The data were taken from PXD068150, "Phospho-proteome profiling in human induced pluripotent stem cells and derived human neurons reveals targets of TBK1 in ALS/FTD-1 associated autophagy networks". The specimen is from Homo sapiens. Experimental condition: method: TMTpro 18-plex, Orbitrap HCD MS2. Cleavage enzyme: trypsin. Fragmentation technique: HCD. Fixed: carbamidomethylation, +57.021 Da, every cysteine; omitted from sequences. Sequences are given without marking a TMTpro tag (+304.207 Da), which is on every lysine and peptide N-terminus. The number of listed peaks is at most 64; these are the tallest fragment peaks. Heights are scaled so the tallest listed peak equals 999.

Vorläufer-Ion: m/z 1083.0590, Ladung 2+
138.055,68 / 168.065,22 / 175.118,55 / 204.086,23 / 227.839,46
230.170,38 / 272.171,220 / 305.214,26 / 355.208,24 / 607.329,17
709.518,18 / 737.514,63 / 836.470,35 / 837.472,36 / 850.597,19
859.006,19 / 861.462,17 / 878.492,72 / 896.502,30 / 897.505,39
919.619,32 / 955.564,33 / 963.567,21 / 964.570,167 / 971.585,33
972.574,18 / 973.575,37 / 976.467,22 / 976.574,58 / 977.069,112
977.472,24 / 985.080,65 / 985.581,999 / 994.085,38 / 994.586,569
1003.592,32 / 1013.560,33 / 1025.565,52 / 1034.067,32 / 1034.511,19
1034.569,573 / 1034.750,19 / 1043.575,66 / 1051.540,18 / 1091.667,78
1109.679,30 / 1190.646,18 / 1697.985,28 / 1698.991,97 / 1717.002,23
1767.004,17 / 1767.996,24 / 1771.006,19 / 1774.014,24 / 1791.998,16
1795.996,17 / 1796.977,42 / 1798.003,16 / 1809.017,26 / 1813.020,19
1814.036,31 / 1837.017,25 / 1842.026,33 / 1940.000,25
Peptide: KLS[Phospho]GDQPAART[Phospho]PR
P(correct): 90%
Could also be: -
Modified residues: phosphorylation on S3 and phosphorylation on T11
Chemical formula: C74[13C]14H153N23[15N]4O31P2
Theoretical neutral mass: 2164.1052 Da
Intensity explained: 15%
Backbone bonds with an ion: 5 of 12
Taxon: Homo sapiens
Measured neutral mass: 2164.103 Da
Residues the ladder does not order: S3-D5, Q6-T11
Fragment matches:
ion	m/z
y1	175.12
y2	272.17
tag ion	305.21
y3-H3PO4	355.21
a1	709.52
b1	737.51
b2	850.60
y8-H3PO4	878.49
b3-H3PO4	919.62
y8	976.47
y8 isotope	977.47
precursor-H3PO4++	1034.07
b5-H3PO4	1091.67